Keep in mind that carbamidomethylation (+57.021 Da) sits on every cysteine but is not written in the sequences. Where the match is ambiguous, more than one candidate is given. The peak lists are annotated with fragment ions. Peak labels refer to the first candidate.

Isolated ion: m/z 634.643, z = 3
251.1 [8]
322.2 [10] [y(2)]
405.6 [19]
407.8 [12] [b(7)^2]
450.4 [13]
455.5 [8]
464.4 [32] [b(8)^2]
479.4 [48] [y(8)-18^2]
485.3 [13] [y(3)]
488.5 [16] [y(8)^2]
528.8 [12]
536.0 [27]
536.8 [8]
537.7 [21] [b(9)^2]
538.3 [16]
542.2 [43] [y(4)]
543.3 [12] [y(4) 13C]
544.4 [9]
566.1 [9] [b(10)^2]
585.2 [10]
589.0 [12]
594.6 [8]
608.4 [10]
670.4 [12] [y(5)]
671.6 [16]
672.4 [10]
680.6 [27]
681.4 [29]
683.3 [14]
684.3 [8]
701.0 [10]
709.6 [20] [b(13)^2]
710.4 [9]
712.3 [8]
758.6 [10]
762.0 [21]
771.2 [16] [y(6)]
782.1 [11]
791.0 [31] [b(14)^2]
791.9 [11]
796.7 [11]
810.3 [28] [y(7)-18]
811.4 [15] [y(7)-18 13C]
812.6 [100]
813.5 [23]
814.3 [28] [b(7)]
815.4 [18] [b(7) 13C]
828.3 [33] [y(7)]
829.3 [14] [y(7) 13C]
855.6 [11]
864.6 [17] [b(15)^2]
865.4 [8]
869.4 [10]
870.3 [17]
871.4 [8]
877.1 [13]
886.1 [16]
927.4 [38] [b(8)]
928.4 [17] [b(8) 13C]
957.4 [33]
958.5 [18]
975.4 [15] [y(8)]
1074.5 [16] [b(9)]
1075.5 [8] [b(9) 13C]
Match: GRNEDELLFGTQGYFR
Estimated confidence: confident, 99%
Alternatives: -
Molecular formula: C84H124N24O27 | Intensity explained: 47% | Bond coverage: 9 of 15 | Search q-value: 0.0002 | Taxon: Trypanosoma cruzi | Neutral mass: 1900.907 Da | Order not fixed by the main ion series: G1-L7

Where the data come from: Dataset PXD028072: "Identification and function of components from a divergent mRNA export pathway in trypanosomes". Sample organism: Trypanosoma cruzi Dm28c. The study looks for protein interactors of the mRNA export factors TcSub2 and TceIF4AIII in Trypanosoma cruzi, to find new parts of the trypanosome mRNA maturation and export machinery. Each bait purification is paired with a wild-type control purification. Proteins were subjected to digestion with trypsin. Tandem mass spectra were obtained on LTQ Orbitrap XL ETD. The fragment scans are low resolution (about ±0.5 m/z).